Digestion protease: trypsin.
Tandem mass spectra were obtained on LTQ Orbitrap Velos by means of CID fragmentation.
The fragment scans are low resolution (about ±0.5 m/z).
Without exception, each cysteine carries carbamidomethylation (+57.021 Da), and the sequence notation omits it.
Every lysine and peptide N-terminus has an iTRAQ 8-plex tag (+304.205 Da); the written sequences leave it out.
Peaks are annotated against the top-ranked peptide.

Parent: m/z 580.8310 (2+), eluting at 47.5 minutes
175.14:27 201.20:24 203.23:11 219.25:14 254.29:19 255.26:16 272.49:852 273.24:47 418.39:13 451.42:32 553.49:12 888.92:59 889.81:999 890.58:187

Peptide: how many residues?
7 amino acid residues.

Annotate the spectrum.
y1 +R: 175.14
y2 +P: 272.49
b1 +I: 418.39
b5: 889.81
y2-H2O: 254.29

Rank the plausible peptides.
1) IENLDPR, probability 90%

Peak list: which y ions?
y1 and y2.